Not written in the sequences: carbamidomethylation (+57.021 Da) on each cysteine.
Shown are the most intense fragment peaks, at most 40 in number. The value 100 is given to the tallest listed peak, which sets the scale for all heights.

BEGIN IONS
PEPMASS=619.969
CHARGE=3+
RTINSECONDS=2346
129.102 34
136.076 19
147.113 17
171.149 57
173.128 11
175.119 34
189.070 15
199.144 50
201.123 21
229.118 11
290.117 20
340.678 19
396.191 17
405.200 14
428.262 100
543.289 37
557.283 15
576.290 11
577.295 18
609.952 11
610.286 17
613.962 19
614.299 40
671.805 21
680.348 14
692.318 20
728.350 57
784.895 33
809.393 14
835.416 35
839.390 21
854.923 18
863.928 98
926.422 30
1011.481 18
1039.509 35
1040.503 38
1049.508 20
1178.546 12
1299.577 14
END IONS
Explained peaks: 175.12 [y1] | 428.26 [y4] | 543.29 [y5] | 680.35 [y6] | 340.68 [y6^2] | 809.39 [y7] | 405.20 [y7^2] | 614.30 [y10^2] | 671.81 [y11^2] | 728.35 [y12^2] | 784.90 [y13^2] | 835.42 [y14^2] | 557.28 [y14^3] | 863.93 [y15^2] | 576.29 [y15^3] | 189.07 [b2] | 290.12 [b3] | 1049.51 [b9] | 1178.55 [b10] | 396.19 [y7-H2O^2] | 854.92 [y15-H2O^2] | 613.96 [prec-H2O^3] | 201.12 [int ID-CO] | 229.12 [int ID]
Sequences that fit:
  MGTLIDRFDEHDGPVR, 0.65
  MGTLLDRFDEHDGPVR, 0.35
Leucine and isoleucine cannot be told apart here.

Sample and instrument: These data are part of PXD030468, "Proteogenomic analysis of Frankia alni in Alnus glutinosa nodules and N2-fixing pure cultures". Sample details: organism: Frankia alni; strain: ACN14a. Proteolysis was carried out with trypsin. Analysis was carried out on Q Exactive HF.